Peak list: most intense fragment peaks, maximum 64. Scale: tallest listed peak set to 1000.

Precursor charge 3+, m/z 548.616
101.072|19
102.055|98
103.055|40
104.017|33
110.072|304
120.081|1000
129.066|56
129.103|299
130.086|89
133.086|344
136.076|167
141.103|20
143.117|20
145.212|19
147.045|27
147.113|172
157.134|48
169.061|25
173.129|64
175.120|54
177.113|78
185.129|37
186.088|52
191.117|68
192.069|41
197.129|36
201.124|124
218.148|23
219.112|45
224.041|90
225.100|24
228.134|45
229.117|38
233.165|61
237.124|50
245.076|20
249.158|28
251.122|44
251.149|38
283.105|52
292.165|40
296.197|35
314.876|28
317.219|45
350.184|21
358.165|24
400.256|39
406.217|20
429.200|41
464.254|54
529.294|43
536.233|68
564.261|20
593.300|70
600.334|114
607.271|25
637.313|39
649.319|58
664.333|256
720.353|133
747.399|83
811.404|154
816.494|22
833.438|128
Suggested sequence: YKEDIALFAEM(+15.99)GLK (99%)
Modified residues: oxidation on M11; Chemical formula: C75H118N16O23S; Calculated monoisotopic mass: 1642.8276 Da; Explained intensity: 65%; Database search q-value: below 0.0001; From protein: Aryl-phospho-beta-D-glucosidase BglA (bglA, P42973); Taxon: Bacillus subtilis; Residues whose order the peaks leave open: Y1-K2, E3-D4, G12-L13
Marked peaks:
102.055: immonium E
120.081: immonium F
129.103: y1-H2O
130.086: y1-NH3
136.076: immonium Y
147.113: y1
157.134: int. IA-CO
185.129: int. IA
191.117: int. FA-CO
201.124: int. DI-CO
219.112: int. FA
229.117: int. DI
245.076: int. ED
292.165: b2
317.219: y3
400.256: y4-CH4SO
429.200: int. EDIA
464.254: y4
529.294: y5-CH4SO
536.233: b4
593.300: y5
600.334: y6-CH4SO
649.319: b5
664.333: y6
720.353: b6
747.399: y7-CH4SO
811.404: y7
833.438: b7

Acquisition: The sample derives from Bacillus subtilis subsp. subtilis str. 168. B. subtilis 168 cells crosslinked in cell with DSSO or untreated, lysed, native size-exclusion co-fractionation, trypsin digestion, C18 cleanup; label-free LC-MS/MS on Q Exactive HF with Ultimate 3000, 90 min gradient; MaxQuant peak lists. Recorded for this sample: strain: 168. The sample was digested using trypsin.